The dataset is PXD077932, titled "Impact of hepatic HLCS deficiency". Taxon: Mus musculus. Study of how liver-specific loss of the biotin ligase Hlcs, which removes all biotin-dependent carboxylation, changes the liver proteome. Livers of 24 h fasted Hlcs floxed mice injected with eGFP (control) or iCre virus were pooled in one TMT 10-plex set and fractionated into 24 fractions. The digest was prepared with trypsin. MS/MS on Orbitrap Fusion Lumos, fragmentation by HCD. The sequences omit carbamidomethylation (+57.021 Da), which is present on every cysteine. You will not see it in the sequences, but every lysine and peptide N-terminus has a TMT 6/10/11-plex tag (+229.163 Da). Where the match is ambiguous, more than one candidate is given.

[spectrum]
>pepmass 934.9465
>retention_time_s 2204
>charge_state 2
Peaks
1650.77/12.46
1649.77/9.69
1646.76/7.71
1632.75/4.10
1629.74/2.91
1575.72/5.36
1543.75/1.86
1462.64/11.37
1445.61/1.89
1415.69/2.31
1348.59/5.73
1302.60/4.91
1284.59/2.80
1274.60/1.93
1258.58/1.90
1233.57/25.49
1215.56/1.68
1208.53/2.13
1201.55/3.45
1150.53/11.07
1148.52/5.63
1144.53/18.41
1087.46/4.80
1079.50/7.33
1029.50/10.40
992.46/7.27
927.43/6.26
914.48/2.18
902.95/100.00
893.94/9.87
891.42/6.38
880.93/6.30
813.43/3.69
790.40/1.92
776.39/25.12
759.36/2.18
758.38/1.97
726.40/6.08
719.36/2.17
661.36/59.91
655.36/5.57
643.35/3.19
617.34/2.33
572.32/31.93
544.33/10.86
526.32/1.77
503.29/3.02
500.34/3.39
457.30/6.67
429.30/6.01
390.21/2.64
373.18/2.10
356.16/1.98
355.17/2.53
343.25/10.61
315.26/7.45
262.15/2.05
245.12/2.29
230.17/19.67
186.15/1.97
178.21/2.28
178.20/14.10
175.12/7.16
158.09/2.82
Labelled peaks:
y1: 175.12
y2: 262.15
y3: 390.21
y4: 503.29
y6: 661.36
y7: 776.39
y8: 891.42
y9: 992.46
y10: 1079.50
y11: 1150.53
b1: 343.25
b2: 457.30
b3: 572.32
b4: 719.36
b5: 790.40
b9: 1208.53
y1-NH3: 158.09
y2-NH3: 245.12
y3-NH3: 373.18
y6-H2O: 643.35
y7-H2O: 758.38
y7-NH3: 759.36
y12-CH4SO: 1233.57
y14-CH4SO: 1462.64
b4-CH4SO: 655.36
b5-CH4SO: 726.40
b6-CH4SO: 813.43
b7-CH4SO: 914.48
b8-CH4SO: 1029.50
b9-CH4SO: 1144.53
b10-CH4SO: 1201.55
b11-CH4SO: 1302.60
b11-H2O: 1348.59
b12-CH4SO: 1415.69
b13-CH4SO: 1543.75
a1: 315.26
a2: 429.30
a3: 544.33
precursor-CH4SO++: 902.95
cleaved tag: 230.17
Suggested sequence: LNDM[+15.9949]ASTDDGTLQSR
Est. probability: 0.99
Other possibilities: nothing close
Chemical formula: C71[13C]4H126N21[15N]O31S; Calculated mass: 1867.8785 Da; Precursor error: -0.0 ppm; Share of listed intensity explained: 79%; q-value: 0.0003; Organism: Mus musculus; Neutral mass: 1867.878 Da; Residues whose order the peaks leave open: G10-T11